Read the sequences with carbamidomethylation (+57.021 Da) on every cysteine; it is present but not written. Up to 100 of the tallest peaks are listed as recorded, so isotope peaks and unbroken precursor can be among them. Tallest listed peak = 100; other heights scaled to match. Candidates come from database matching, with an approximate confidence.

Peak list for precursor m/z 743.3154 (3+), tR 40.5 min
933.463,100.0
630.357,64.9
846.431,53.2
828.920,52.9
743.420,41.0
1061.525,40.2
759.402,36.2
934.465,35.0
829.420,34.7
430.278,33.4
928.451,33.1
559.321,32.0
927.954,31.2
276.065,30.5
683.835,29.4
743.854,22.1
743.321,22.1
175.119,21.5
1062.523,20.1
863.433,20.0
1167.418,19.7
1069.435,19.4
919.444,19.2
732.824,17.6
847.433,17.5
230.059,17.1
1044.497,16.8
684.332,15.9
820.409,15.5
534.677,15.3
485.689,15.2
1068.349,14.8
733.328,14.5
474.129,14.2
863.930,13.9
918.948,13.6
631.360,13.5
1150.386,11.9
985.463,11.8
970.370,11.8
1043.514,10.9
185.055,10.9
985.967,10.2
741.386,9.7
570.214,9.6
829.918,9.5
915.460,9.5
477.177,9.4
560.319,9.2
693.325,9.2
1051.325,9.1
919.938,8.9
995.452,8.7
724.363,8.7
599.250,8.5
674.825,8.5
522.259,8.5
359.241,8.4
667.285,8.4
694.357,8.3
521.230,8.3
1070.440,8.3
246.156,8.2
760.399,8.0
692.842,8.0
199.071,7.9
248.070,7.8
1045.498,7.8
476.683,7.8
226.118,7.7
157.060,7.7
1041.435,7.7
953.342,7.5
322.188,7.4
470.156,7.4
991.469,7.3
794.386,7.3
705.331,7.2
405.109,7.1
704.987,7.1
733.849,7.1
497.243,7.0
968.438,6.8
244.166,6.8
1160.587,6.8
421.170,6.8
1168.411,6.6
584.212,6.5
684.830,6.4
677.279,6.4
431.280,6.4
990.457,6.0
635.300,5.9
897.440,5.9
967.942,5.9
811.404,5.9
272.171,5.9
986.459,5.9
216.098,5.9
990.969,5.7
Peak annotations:
175.119 y1
216.098 QS internal
246.156 y2
248.070 a2
276.065 b2
359.241 y3
405.109 b3
421.170 b7-H3PO4^2+
430.278 y4
431.280 y4 13C
470.156 b7^2+
474.129 b4-H3PO4
485.689 b8-H3PO4^2+
522.259 y10-H2O^2+
534.677 b8^2+
559.321 y5
560.319 y5 13C
584.212 b9^2+
599.250 b10-H3PO4^2+
630.357 y6
631.360 y6 13C
741.386 y7-H2O
743.321 precursor^3+
759.402 y7
760.399 y7 13C
820.409 y15-NH3^2+
828.920 y15^2+
829.420 y15^2+ 13C
829.918 y15^2+ 13C2
846.431 y8
847.433 y8 13C
863.433 y16-H3PO4^2+
863.930 y16-H3PO4^2+ 13C
915.460 y9-H2O
927.954 y17-H3PO4^2+
928.451 y17-H3PO4^2+ 13C
933.463 y9
934.465 y9 13C
967.942 y17-H2O^2+
968.438 y17-H2O^2+ 13C
970.370 b8-H3PO4
985.463 y18-H3PO4^2+
985.967 y18-H3PO4^2+ 13C
1043.514 y10-H2O
1044.497 y10-NH3
1045.498 y10-NH3 13C
1051.325 b8-NH3
1061.525 y10
1062.523 y10 13C
1068.349 b8
1069.435 b9-H3PO4
1070.440 b9-H3PO4 13C
1150.386 b9-NH3
1160.587 y11
1167.418 b9
1168.411 b9 13C
Top hit: CDES[Phospho]PNREVQSSEAEALAR
How sure: very strong, 99%
Modifications: phosphorylation on S4
Chemical formula: C84H139N28O39PS
Calculated monoisotopic mass: 2226.9213 Da
Precursor error: +1.4 ppm
Matched intensity: 70%
Bonds covered: 15 of 18
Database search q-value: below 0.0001
Protein match: GTP-binding protein Di-Ras2 (Diras2, Q5PR73)
Species: Mus musculus
Order not fixed by the main ion series: C1-D2, P5-R7

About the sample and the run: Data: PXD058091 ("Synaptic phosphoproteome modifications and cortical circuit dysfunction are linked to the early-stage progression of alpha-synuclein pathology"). Source organism: Mus musculus. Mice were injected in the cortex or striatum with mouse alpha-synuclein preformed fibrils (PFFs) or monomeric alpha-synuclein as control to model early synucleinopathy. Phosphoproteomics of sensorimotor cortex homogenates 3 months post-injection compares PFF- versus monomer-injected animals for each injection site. Experimental condition: strain: C57; material: sensorimotor cortex homogenate; treatment: alpha-synuclein preformed fibrils; time: 3 months post-injection; extract: phosphopeptide enrichment (PolyMAC). Enzyme used for proteolysis: trypsin. Peptides were fragmented with HCD and the spectra were recorded on Orbitrap Fusion Lumos.